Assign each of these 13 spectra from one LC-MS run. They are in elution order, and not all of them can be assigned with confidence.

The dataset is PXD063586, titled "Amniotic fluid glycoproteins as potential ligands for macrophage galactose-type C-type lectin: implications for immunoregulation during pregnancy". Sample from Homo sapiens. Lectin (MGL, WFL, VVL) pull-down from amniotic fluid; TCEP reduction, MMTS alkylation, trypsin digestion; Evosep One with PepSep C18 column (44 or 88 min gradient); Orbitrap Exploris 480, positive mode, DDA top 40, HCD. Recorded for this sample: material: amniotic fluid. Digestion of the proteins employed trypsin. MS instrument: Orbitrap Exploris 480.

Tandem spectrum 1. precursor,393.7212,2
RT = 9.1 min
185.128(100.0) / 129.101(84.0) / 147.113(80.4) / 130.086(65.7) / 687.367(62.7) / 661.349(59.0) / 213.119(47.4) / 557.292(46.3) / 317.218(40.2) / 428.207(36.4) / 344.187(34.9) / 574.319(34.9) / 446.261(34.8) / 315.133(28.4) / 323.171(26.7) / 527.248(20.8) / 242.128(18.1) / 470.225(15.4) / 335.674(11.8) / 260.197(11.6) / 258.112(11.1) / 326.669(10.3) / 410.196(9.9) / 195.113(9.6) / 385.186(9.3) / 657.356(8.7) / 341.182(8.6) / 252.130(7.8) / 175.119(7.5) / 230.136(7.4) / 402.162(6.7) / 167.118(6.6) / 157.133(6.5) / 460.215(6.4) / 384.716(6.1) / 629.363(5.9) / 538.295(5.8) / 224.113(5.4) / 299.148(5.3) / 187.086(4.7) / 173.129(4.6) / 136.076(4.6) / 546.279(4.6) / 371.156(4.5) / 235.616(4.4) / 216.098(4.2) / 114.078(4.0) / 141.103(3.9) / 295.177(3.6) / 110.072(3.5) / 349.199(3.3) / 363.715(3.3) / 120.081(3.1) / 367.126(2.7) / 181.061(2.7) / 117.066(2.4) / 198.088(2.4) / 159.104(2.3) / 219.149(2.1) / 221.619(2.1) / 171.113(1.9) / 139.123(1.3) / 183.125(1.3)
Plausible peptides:
- [Delta:H(2)C(2)]-VSQEGLK [80%]
Fragment ions:
147.113	y1
260.197	y2
317.218	y3
446.261	y4
574.319	y5
661.349	y6
341.182	b3
470.225	b4
527.248	b5
129.101	y1-H2O
130.086	y1-NH3
557.292	y5-NH3
195.113	b2-H2O
323.171	b3-H2O
185.128	a2
384.716	prec-H2O²⁺
171.113	int. GL
198.088	int. SQ-H2O
216.098	int. SQ
402.162	int. SQEG

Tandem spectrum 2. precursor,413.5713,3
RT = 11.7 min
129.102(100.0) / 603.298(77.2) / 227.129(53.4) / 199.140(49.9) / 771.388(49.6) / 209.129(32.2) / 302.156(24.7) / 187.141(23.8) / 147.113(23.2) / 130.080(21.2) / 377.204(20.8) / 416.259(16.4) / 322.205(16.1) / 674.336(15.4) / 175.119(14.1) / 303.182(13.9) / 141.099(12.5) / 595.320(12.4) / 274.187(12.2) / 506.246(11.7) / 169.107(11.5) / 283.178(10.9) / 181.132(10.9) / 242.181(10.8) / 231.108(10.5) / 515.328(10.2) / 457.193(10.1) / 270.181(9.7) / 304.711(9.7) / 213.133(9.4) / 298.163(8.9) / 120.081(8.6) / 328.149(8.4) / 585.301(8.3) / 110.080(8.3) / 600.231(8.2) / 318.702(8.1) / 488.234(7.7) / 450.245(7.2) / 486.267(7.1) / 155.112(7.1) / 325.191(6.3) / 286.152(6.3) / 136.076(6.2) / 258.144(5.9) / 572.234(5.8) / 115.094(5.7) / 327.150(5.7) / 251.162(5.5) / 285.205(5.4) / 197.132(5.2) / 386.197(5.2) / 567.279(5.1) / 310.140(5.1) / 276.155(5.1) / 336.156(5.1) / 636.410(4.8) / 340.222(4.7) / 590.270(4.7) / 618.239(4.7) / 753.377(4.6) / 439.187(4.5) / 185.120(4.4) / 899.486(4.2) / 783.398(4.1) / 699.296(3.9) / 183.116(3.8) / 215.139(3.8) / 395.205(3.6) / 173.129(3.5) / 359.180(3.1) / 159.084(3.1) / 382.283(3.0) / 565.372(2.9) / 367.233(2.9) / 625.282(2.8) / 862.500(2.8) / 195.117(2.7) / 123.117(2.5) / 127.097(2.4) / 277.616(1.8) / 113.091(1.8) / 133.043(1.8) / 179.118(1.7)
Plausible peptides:
- [Delta:H(2)C(2)]-VTIKPAPETEK [90%]
Mass error: +0.2 ppm
Order not shown by the fragments: V1-I3
Fragment ions:
147.113	y1
276.155	y2
377.204	y3
506.246	y4
603.298	y5
302.156	y5²⁺
674.336	y6
771.388	y7
386.197	y7²⁺
899.486	y8
450.245	y8²⁺
340.222	b3
565.372	b5
636.410	b6
367.233	b7²⁺
862.500	b8
129.102	y1-H2O
258.144	y2-H2O
488.234	y4-H2O
753.377	y7-H2O
209.129	b2-H2O
274.187	b5-H2O²⁺
310.140	int. PET-H2O
328.149	int. PET
457.193	int. PETE
625.282	int. PAPETE

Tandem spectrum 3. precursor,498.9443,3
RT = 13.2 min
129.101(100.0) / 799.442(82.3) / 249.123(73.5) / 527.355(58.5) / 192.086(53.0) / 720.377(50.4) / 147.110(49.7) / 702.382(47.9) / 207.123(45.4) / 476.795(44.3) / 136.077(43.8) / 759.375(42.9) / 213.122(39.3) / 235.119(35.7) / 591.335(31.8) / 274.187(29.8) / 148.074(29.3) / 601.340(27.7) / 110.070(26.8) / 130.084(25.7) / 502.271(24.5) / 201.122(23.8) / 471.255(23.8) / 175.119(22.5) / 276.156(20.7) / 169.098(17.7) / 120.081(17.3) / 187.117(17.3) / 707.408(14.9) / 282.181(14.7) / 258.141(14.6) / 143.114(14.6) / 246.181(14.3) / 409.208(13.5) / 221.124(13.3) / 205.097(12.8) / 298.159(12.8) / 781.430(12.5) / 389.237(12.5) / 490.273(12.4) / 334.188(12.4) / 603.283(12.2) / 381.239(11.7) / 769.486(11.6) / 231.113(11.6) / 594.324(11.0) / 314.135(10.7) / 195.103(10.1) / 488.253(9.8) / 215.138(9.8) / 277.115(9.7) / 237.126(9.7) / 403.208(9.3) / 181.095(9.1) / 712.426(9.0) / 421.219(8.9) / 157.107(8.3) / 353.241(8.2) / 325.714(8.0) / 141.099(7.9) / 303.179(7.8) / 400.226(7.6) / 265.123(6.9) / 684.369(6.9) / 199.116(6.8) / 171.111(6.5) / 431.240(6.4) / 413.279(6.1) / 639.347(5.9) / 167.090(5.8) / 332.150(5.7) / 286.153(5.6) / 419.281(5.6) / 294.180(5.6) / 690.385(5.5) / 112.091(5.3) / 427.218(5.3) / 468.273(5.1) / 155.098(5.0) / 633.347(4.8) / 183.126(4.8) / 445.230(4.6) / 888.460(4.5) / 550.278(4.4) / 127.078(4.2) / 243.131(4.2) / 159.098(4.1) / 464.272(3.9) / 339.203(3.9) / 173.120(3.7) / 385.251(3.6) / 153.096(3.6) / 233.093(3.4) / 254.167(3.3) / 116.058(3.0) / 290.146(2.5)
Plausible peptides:
- [Delta:H(2)C(2)]-AHVSFKPTVAQQR [85%]
Mass error: +0.5 ppm
Order not shown by the fragments: A1-H2
Fragment ions:
175.119	y1
303.179	y2
431.240	y3
502.271	y4
601.340	y5
702.382	y6
799.442	y7
400.226	y7²⁺
464.272	y8²⁺
235.119	b2
334.188	b3
421.219	b4
157.107	y1-H2O
286.153	y2-NH3
243.131	y4-NH3²⁺
684.369	y6-H2O
781.430	y7-H2O
690.385	y12-H2O²⁺
403.208	b4-H2O
550.278	b5-H2O
207.123	a2
110.070	H immonium
120.081	F immonium

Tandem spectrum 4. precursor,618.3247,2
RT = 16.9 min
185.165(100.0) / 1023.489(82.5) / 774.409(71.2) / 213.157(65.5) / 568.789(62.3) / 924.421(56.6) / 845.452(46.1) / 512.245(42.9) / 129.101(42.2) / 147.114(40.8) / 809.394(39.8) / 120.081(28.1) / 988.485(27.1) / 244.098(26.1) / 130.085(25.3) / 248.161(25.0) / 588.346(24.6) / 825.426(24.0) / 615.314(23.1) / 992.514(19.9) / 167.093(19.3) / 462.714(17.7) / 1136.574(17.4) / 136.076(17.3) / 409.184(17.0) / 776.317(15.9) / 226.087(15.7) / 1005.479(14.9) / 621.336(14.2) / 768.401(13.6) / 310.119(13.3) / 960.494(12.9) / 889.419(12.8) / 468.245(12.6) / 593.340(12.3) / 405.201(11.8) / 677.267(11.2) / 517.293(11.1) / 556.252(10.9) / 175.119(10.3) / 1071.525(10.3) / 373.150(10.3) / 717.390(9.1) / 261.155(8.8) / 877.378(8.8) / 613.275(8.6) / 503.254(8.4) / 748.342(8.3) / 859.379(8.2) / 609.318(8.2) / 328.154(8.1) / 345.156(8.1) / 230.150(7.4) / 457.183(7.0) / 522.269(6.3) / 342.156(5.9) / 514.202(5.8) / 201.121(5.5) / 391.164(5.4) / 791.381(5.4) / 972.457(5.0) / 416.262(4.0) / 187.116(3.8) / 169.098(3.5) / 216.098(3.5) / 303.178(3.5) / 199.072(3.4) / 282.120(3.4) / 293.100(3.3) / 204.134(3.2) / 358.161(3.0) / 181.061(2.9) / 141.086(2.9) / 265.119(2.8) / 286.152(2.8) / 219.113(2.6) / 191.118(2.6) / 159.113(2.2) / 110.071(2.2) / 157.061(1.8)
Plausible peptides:
- VLVDH[Carbamidomethyl]FGYTK [75%]
Fragment ions:
147.114	y1
248.161	y2
468.245	y4
615.314	y5
809.394	y6
405.201	y6²⁺
924.421	y7
462.714	y7²⁺
1023.489	y8
512.245	y8²⁺
1136.574	y9
568.789	y9²⁺
213.157	b2
621.336	b5
768.401	b6
825.426	b7
988.485	b8
129.101	y1-H2O
130.085	y1-NH3
230.150	y2-H2O
791.381	y6-H2O
1005.479	y8-H2O
1071.525	b9-H2O
185.165	a2
593.340	a5
960.494	a8
609.318	prec-H2O²⁺
265.119	int. YT
342.156	int. H[Carbamidomethyl]F
409.184	int. VDH[Carbamidomethyl]
457.183	int. DH[Carbamidomethyl]F
514.202	int. DH[Carbamidomethyl]FG
522.269	int. LVDH[Carbamidomethyl]
556.252	int. VDH[Carbamidomethyl]F
110.071	H immonium
120.081	F immonium
136.076	Y immonium

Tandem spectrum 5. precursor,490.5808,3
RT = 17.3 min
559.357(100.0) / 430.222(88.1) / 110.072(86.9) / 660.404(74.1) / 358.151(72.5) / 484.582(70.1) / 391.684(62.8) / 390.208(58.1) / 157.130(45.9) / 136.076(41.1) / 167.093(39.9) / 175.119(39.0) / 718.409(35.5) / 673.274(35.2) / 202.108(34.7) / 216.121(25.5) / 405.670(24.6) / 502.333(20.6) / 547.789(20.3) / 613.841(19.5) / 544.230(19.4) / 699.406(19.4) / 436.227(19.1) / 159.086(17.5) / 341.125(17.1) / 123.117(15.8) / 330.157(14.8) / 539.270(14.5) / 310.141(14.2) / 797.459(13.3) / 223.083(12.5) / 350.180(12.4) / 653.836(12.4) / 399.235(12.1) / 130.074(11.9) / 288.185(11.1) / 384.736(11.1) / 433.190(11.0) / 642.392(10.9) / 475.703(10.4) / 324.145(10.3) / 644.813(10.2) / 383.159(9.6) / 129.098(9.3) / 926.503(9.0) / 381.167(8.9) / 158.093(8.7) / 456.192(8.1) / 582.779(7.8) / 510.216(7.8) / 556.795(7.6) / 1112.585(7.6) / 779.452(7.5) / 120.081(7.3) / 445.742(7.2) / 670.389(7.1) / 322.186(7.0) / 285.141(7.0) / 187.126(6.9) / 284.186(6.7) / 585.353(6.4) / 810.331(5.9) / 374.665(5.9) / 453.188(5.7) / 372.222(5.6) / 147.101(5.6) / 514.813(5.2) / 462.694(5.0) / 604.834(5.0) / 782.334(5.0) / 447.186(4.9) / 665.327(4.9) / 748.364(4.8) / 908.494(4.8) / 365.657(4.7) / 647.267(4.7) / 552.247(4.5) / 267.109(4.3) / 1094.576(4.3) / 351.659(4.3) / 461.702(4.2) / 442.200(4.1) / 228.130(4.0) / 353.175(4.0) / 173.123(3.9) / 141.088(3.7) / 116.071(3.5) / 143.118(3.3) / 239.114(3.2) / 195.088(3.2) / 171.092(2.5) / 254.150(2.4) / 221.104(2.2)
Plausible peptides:
- YH[Carbamidomethyl]WEHTGLTLR [85%]
- [Carbamidomethyl]-YHWEHTGLTLR [5%]
Mass error: -0.4 ppm
Order not shown by the fragments: L8-L10
Fragment ions for the leading candidate:
175.119	y1
502.333	y4
559.357	y5
660.404	y6
797.459	y7
399.235	y7²⁺
926.503	y8
1112.585	y9
556.795	y9²⁺
653.836	y10²⁺
436.227	y10³⁺
358.151	b2
544.230	b3
673.274	b4
810.331	b5
405.670	b5²⁺
456.192	b6²⁺
158.093	y1-NH3
372.222	y3-NH3
642.392	y6-H2O
779.452	y7-H2O
908.494	y8-H2O
1094.576	y9-H2O
547.789	y9-H2O²⁺
447.186	b6-H2O²⁺
475.703	b7-H2O²⁺
330.157	a2
782.334	a5
484.582	prec-H2O³⁺
221.104	int. HT-H2O
239.114	int. HT
267.109	int. EH
353.175	int. H[Carbamidomethyl]W-CO
381.167	int. H[Carbamidomethyl]W
453.188	int. WEH
647.267	int. H[Carbamidomethyl]WEH
110.072	H immonium
136.076	Y immonium

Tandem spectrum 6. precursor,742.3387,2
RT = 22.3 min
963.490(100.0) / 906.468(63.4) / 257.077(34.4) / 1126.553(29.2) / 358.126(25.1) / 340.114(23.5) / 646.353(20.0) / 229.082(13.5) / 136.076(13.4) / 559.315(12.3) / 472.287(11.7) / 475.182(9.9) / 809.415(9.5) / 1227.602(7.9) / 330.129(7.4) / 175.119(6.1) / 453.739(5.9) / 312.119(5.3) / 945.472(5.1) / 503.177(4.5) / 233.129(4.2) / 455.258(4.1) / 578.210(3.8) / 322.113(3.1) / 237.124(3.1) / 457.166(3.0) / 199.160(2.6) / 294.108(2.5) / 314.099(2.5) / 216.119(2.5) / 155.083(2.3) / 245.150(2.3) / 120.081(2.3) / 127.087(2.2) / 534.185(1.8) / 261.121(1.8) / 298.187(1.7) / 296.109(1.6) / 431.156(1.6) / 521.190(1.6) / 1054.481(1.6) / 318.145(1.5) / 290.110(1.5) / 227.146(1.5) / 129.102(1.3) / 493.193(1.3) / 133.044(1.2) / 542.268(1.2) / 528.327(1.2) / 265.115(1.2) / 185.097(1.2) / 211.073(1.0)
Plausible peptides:
- [Delta:H(2)C(2)]-DDTYGPYSSPSLR [85%]
Mass error: +0.1 ppm
Order not shown by the fragments: D1-D2, P10-L12
Fragment ions:
175.119	y1
472.287	y4
559.315	y5
646.353	y6
809.415	y7
906.468	y8
453.739	y8²⁺
963.490	y9
1126.553	y10
1227.602	y11
257.077	b2
358.126	b3
521.190	b4
578.210	b5
455.258	y4-NH3
945.472	y9-H2O
340.114	b3-H2O
503.177	b4-H2O
229.082	a2
330.129	a3
493.193	a4
127.087	int. GP-CO
155.083	int. GP
233.129	int. PY-CO
261.121	int. PY
318.145	int. YGP
136.076	Y immonium

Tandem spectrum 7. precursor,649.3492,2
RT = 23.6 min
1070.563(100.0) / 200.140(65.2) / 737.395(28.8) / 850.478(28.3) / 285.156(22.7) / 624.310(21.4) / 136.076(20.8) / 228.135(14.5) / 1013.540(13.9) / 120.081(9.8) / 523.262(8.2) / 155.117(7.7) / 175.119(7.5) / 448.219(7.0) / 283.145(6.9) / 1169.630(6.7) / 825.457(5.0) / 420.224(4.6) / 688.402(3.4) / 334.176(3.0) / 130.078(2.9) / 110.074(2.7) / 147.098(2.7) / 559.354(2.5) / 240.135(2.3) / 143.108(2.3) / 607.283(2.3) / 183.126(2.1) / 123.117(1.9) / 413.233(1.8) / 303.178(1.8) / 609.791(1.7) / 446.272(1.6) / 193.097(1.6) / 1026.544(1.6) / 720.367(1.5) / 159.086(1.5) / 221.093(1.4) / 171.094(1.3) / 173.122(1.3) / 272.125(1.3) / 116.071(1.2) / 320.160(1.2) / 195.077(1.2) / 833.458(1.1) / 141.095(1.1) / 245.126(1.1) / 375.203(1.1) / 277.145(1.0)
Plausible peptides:
- [Carbamidomethyl]-AVGYLITGYQR [85%]
Mass error: +0.9 ppm
Order not shown by the fragments: G8-Y9
Fragment ions:
175.119	y1
303.178	y2
523.262	y4
624.310	y5
737.395	y6
850.478	y7
1013.540	y8
1070.563	y9
1169.630	y10
228.135	b2
285.156	b3
448.219	b4
607.283	y5-NH3
720.367	y6-NH3
833.458	y7-NH3
200.140	a2
420.224	a4
193.097	int. GY-CO
221.093	int. GY
320.160	int. VGY
334.176	int. GYL
136.076	Y immonium

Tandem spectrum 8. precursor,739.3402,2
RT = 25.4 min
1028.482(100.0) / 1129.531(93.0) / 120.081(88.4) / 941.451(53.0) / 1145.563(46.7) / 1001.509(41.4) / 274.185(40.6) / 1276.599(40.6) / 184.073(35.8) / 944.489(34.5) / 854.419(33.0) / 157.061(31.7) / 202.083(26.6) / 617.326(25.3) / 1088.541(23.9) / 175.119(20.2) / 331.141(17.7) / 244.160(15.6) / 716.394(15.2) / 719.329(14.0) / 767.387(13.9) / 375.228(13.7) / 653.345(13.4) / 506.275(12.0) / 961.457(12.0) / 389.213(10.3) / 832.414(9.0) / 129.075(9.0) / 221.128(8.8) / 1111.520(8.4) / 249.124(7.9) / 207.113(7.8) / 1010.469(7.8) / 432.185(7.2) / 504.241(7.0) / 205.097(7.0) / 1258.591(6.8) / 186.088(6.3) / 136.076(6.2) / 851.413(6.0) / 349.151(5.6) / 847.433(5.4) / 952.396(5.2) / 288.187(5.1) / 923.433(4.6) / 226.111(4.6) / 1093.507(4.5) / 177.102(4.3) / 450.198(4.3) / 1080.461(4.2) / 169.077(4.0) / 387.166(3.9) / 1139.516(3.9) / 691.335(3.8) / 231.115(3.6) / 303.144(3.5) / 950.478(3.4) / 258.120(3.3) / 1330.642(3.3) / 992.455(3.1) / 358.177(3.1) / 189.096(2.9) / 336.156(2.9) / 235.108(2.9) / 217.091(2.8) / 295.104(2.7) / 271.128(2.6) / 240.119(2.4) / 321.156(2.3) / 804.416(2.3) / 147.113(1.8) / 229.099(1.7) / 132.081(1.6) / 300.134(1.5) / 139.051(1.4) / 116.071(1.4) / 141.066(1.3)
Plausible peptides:
- [Carbamidomethyl]-GSFTSSSNFMSIR [65%]
Fragment ions:
175.119	y1
506.275	y4
653.345	y5
767.387	y6
854.419	y7
941.451	y8
1028.482	y9
1129.531	y10
1276.599	y11
202.083	b2
349.151	b3
450.198	b4
923.433	y8-H2O
1010.469	y9-H2O
1111.520	y10-H2O
1258.591	y11-H2O
184.073	b2-H2O
331.141	b3-H2O
432.185	b4-H2O
321.156	a3
207.113	int. SF-CO
221.128	int. FT-CO
231.115	int. FT-H2O
235.108	int. SF
249.124	int. FT
336.156	int. SFT
120.081	F immonium

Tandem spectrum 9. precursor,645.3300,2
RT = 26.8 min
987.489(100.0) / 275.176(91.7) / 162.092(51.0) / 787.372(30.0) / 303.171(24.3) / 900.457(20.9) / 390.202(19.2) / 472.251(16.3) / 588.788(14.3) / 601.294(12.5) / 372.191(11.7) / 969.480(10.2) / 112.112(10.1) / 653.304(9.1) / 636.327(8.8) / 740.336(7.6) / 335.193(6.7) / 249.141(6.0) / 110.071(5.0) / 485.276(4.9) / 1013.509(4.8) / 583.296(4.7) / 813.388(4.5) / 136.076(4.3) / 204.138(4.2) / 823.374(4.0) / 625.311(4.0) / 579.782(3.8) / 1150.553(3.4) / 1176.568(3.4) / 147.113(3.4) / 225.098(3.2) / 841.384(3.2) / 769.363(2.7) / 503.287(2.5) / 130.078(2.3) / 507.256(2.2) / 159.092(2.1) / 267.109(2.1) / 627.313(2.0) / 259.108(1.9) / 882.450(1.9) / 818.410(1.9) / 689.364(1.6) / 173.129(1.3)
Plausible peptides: no peptide assigned

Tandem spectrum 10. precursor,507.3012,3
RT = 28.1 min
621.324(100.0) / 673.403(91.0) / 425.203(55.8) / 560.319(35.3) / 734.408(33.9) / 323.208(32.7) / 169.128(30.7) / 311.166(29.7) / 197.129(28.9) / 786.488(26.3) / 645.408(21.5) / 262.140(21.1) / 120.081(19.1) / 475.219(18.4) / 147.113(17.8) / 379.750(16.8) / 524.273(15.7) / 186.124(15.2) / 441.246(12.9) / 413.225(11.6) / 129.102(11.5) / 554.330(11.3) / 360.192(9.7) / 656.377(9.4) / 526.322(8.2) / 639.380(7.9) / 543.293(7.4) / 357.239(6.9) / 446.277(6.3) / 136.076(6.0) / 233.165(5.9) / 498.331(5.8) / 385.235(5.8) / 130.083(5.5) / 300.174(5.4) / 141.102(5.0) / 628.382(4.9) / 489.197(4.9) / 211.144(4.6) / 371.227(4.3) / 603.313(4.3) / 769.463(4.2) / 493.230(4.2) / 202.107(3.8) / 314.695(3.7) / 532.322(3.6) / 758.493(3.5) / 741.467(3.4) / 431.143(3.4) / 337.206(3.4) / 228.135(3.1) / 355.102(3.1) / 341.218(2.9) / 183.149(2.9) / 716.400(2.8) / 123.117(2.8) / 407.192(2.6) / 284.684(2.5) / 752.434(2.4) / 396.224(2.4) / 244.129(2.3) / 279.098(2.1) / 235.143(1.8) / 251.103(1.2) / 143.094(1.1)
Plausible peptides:
- [Carbamidomethyl]-FLKNIILPVYDK [60%]
- FLK[Carbamidomethyl]NIILPVYDK [15%]
Fragment ions for the leading candidate:
147.113	y1
262.140	y2
425.203	y3
524.273	y4
621.324	y5
311.166	y5²⁺
734.408	y6
446.277	b3
560.319	b4
673.403	b5
337.206	b5²⁺
786.488	b6
129.102	y1-H2O
244.129	y2-H2O
407.192	y3-H2O
603.313	y5-H2O
716.400	y6-H2O
300.174	b2-H2O
543.293	b4-NH3
656.377	b5-NH3
769.463	b6-NH3
385.235	b6-NH3²⁺
532.322	a4
645.408	a5
758.493	a6
183.149	int. LP-CO
197.129	int. PV
211.144	int. LP
228.135	int. NI
251.103	int. YD-CO
279.098	int. YD
341.218	int. NII
360.192	int. PVY
475.219	int. PVYD
120.081	F immonium
136.076	Y immonium

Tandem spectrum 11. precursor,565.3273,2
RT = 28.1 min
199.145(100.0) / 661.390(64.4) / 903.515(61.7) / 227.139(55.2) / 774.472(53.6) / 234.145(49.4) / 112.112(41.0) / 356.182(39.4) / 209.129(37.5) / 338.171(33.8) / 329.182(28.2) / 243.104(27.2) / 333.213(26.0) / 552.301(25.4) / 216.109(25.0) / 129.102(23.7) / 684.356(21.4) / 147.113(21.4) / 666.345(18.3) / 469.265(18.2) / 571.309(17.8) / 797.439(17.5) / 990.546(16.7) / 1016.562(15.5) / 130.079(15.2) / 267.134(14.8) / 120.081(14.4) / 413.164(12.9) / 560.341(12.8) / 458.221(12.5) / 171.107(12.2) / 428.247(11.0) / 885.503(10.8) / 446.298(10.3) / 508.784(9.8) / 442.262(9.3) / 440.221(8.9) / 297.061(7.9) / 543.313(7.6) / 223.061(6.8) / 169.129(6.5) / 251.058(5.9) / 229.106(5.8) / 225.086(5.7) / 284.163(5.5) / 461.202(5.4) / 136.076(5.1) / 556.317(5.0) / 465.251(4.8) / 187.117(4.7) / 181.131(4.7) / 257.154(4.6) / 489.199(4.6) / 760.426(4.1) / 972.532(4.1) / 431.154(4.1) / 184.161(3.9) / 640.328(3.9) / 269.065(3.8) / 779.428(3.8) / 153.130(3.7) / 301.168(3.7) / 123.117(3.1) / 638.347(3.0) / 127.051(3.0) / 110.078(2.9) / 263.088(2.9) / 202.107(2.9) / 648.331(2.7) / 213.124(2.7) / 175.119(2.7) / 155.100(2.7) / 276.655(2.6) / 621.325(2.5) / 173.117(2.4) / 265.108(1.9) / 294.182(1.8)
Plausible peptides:
- [Delta:H(2)C(2)]-ISEITNIVSK [90%]
Mass error: +0.9 ppm
Order not shown by the fragments: none
Fragment ions:
147.113	y1
234.145	y2
333.213	y3
446.298	y4
560.341	y5
661.390	y6
774.472	y7
903.515	y8
990.546	y9
227.139	b2
356.182	b3
469.265	b4
684.356	b6
797.439	b7
129.102	y1-H2O
543.313	y5-NH3
885.503	y8-H2O
972.532	y9-H2O
209.129	b2-H2O
338.171	b3-H2O
552.301	b5-H2O
666.345	b6-H2O
779.428	b7-H2O
112.112	a1
199.145	a2
556.317	prec-H2O²⁺
329.182	int. ITN
458.221	int. EITN

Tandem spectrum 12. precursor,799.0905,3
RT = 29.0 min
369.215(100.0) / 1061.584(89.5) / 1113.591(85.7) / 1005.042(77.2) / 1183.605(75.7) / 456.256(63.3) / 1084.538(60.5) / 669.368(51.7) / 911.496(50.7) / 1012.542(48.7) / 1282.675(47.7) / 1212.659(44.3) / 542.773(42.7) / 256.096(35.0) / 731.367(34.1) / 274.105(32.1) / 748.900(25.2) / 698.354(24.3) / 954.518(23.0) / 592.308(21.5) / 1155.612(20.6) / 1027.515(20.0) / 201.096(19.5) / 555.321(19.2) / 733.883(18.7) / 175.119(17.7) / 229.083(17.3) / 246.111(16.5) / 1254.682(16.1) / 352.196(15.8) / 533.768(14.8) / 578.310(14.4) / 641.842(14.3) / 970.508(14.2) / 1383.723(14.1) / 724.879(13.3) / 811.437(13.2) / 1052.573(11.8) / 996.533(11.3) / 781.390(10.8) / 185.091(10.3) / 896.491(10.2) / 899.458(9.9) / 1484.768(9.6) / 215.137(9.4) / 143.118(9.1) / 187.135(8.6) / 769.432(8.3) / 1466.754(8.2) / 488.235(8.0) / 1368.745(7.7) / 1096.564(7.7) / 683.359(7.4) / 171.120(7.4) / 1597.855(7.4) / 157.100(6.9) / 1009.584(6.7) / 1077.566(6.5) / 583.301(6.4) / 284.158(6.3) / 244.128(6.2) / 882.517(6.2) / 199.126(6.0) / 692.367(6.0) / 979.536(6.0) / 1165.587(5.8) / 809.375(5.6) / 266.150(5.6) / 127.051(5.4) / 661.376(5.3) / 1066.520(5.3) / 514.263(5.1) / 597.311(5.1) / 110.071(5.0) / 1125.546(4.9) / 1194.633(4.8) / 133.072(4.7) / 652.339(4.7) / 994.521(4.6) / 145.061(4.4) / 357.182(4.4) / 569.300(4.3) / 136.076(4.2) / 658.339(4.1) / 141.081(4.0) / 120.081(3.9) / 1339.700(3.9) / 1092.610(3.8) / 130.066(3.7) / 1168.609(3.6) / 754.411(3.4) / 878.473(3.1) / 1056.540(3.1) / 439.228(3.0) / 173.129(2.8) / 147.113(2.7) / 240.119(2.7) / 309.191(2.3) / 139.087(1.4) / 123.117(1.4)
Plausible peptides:
- D[Carbamidomethyl]TLTSRPAQGVVTTLENVSPPR [55%]
- [Carbamidomethyl]-DTLTSRPAQGVVTTLENVSPPR [10%]
Fragment ions for the leading candidate:
175.119	y1
456.256	y4
555.321	y5
669.368	y6
911.496	y8
1012.542	y9
1113.591	y10
1212.659	y11
1368.745	y13
748.900	y14²⁺
954.518	y18²⁺
1005.042	y19²⁺
1061.584	y20²⁺
274.105	b2
488.235	b4
731.367	b6
899.458	b8
1027.515	b9
514.263	b9²⁺
1084.538	b10
542.773	b10²⁺
1183.605	b11
592.308	b11²⁺
1282.675	b12
641.842	b12²⁺
1383.723	b13
692.367	b13²⁺
1484.768	b14
1597.855	b15
970.508	b18²⁺
352.196	y3-NH3
439.228	y4-NH3
652.339	y6-NH3
781.390	y7-NH3
1096.564	y10-NH3
996.533	y19-NH3²⁺
1052.573	y20-H2O²⁺
357.182	b6-H2O²⁺
1066.520	b10-H2O
533.768	b10-H2O²⁺
1165.587	b11-H2O
583.301	b11-H2O²⁺
683.359	b13-H2O²⁺
1466.754	b14-H2O
733.883	b14-H2O²⁺
145.061	a1
246.111	a2
1056.540	a10
1155.612	a11
1254.682	a12
185.091	int. SP
215.137	int. TL
266.150	int. VSP-H2O
284.158	int. VSP

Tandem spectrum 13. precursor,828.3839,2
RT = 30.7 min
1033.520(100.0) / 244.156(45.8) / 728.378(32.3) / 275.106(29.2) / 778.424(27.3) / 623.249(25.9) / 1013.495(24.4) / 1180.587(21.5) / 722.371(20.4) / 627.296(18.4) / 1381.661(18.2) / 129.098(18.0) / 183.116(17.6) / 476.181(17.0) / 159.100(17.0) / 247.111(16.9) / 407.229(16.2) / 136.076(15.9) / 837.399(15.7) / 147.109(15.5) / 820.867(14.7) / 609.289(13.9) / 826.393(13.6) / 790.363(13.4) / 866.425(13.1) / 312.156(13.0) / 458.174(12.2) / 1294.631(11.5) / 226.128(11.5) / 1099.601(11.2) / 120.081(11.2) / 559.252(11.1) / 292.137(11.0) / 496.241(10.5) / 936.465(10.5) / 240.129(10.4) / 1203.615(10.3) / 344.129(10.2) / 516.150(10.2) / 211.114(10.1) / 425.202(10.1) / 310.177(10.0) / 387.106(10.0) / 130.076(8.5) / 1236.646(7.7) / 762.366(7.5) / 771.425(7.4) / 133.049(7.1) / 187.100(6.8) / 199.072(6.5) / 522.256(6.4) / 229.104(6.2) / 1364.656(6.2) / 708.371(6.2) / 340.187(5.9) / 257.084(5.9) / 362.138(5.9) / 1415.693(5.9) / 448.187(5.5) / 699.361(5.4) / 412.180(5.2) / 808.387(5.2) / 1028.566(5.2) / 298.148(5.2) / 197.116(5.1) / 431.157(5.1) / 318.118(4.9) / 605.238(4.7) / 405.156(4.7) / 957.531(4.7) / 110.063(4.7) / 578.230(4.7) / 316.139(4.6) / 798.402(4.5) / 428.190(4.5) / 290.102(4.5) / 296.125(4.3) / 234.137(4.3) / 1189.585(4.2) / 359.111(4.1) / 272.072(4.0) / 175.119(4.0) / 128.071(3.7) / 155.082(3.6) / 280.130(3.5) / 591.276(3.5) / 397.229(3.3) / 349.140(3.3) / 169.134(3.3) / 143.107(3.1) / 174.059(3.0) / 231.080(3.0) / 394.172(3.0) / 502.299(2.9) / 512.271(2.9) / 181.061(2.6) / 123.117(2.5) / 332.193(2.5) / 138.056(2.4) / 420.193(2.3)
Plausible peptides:
- [Acetyl]-MTSNFPVDLSDYPK [80%]
Fragment ions:
407.229	y3
522.256	y4
609.289	y5
722.371	y6
837.399	y7
936.465	y8
1033.520	y9
1180.587	y10
1294.631	y11
1381.661	y12
174.059	b1
275.106	b2
362.138	b3
476.181	b4
623.249	b5
591.276	y5-H2O
344.129	b3-H2O
458.174	b4-H2O
605.238	b5-H2O
247.111	a2
448.187	a4
312.156	int. PVD
512.271	int. PVDLS
627.296	int. PVDLSD
120.081	F immonium
136.076	Y immonium